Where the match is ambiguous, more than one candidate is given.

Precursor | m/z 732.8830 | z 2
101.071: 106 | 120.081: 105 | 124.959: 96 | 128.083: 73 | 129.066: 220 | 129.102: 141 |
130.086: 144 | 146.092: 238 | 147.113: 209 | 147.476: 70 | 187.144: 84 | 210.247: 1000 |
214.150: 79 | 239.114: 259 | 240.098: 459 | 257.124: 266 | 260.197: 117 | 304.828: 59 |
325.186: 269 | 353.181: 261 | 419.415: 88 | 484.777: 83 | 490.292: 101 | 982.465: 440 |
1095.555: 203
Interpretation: QQILDTFETEIK
Posterior probability: 0.99
Lower-ranked matches: nothing close
Precursor error: +0.5 ppm | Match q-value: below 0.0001 | From protein: Acireductone dioxygenase (mtnD, O31669) | Protein positions: 55-66 | Protein's organism: Bacillus subtilis | Precursor neutral mass: 1463.751 Da
Explained peaks: 240.10 -> b2-NH3, 982.47 -> y8, 257.12 -> b2, 353.18 -> b3-NH3, 239.11 -> b2-H2O, 147.11 -> y1, 1095.56 -> y9, 130.09 -> y1-NH3, 129.10 -> y1-H2O, 260.20 -> y2, 101.07 -> a1, 120.08 -> Imm-F, 490.29 -> y4

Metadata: The biological material was derived from Bacillus subtilis subsp. subtilis str. 168. Recorded for this sample: strain: 168. enzyme=trypsin. The measurements were made on Q Exactive.